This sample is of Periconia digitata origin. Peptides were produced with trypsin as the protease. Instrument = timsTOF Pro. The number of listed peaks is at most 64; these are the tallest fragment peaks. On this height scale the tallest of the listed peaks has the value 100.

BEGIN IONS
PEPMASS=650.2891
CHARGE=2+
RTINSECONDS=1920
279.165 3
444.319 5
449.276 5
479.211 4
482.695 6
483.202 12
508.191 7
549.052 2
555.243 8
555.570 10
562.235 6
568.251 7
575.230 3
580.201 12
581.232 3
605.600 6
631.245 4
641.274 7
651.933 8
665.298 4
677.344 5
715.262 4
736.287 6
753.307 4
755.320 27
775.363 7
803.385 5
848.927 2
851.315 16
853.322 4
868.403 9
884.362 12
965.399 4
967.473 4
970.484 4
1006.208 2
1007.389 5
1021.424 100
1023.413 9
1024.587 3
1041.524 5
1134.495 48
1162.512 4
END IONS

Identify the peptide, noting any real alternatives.
HPPDDSSDLGIF (prob. 0.99)

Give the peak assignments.
1021.424: b10
1134.495: b11
851.315: b8
482.695: b9²⁺
736.287: b7
562.235: b5
449.276: y4
1162.512: y11
631.245: b6-H2O
279.165: y2

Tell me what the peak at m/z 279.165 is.
Identity of m/z 279.165: y2 - the last 2 residues (IF), charge 1+.

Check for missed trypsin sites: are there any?
Zero.

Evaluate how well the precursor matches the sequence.
The error is -11.0 ppm relative to the theoretical m/z of 650.2962.